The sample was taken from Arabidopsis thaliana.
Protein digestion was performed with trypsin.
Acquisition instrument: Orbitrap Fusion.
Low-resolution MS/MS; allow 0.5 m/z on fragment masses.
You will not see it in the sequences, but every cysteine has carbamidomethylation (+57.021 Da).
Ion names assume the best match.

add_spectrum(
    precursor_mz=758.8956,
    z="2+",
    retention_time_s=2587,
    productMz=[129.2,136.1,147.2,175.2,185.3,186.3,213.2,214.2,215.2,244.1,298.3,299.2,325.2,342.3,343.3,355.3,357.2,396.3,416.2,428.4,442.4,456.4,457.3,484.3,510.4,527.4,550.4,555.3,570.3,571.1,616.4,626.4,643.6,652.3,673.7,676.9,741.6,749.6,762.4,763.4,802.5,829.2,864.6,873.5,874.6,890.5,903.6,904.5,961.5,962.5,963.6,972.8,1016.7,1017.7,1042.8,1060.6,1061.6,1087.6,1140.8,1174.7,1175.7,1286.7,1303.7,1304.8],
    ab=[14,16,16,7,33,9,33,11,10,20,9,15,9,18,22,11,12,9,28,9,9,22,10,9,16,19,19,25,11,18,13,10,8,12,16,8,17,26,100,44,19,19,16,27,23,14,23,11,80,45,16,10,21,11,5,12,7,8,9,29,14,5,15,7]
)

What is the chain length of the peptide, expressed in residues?
Peptide length = 15 residues.

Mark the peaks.
147.2 y1+ +K
416.2 y4+ +PAT
616.4 y6+ +SL
802.5 y8+ +GE
903.6 y9+ +T
1016.7 y10+ +L
1087.6 y11+ +A
1174.7 y12+ +S
343.3 b3+ +VDQ
129.2 y1-H2O+
325.2 b3-H2O+
484.3 b5-NH3+
873.5 a9+
904.5 y9+ isotope
1017.7 y10+ isotope
1175.7 y12+ isotope

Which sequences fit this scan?
VDQSALTGESLPATK
Match confidence: secure, 99%

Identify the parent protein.
ATPase 3, plasma membrane-type (AHA3, P20431), residues 177 to 191 (not unique: other genes encoding it, 3).

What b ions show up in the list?
b3.

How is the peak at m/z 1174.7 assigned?
The ion y12+ accounts for m/z 1174.7: the last 12 residues (SALTGESLPATK), charge 1+.

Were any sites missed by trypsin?
None were missed.